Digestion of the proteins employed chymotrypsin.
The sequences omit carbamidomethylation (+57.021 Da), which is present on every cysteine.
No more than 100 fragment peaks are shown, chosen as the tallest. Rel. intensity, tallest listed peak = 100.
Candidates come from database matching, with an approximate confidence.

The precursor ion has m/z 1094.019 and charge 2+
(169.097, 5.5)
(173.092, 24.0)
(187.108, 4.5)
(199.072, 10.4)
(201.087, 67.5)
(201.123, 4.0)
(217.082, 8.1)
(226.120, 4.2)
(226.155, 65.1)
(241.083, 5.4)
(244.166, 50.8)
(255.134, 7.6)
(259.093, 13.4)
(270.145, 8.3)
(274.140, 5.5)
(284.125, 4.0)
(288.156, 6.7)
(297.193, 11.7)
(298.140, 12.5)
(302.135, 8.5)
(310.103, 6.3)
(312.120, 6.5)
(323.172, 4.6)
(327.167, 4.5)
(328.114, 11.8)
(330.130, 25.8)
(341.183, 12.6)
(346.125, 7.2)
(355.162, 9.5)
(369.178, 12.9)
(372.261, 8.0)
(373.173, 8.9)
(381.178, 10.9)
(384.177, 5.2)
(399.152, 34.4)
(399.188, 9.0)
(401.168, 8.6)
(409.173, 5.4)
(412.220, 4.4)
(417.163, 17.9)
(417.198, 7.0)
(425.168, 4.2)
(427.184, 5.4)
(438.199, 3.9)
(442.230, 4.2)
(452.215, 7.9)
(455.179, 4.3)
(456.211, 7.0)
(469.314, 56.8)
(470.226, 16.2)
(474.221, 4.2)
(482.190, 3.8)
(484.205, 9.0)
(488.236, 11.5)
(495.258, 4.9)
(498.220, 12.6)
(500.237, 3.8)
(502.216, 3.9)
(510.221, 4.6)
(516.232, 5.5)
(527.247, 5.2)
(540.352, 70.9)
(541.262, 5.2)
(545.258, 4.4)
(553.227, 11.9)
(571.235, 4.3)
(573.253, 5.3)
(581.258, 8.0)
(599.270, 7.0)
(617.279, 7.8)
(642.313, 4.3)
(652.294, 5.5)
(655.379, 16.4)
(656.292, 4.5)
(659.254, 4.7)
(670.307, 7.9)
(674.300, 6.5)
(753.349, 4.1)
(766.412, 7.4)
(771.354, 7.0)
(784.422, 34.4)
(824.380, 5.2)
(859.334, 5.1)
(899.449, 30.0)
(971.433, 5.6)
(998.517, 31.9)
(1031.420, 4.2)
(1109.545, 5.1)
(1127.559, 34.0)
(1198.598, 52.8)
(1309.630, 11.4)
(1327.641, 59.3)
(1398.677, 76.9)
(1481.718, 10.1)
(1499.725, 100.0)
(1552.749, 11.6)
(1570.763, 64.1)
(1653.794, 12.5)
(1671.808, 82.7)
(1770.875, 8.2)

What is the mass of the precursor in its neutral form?
From (m/z − 1.00728) × 2 we get 2186.023 Da.

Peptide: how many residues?
Residues: 21.

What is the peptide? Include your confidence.
#1 AEESVTATAEAEVDEDAPKPK (prob. 0.99)

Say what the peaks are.
m/z 1499.725: y14
m/z 1671.808: y16
m/z 1398.677: y13
m/z 540.352: y5
m/z 201.087: b2
m/z 226.155: y2-H2O
m/z 1570.763: y15
m/z 1327.641: y12
m/z 469.314: y4
m/z 1198.598: y11
m/z 244.166: y2
m/z 399.152: b4-H2O
m/z 784.422: y7
m/z 1127.559: y10
m/z 998.517: y9
m/z 899.449: y8
m/z 330.130: b3
m/z 173.092: a2
m/z 417.163: b4
m/z 655.379: y6
m/z 259.093: internal EE
m/z 498.220: b5-H2O
m/z 1653.794: y16-H2O
m/z 328.114: internal EES-H2O
m/z 297.193: internal APK
m/z 1552.749: y15-H2O
m/z 488.236: a5
m/z 1309.630: y12-H2O
m/z 199.072: internal ES-H2O
m/z 1481.718: y14-H2O
m/z 373.173: internal ATAE
m/z 401.168: internal AEAE
m/z 302.135: a3
m/z 270.145: internal SVT-H2O
m/z 1770.875: y17
m/z 217.082: internal ES
m/z 372.261: y3
m/z 670.307: b7-H2O
m/z 617.279: b6
m/z 766.412: y7-H2O
m/z 346.125: internal EES
m/z 771.354: b8-H2O
m/z 599.270: b6-H2O
m/z 417.198: internal ESVT
m/z 288.156: internal SVT
m/z 312.120: b3-H2O
m/z 971.433: b10-H2O
m/z 274.140: internal TAT
m/z 516.232: b5
m/z 169.097: internal AP
m/z 241.083: internal EE-H2O
m/z 1109.545: y10-H2O
m/z 187.108: internal SV
m/z 412.220: internal DAPK
m/z 201.123: internal VT
m/z 284.125: internal DAP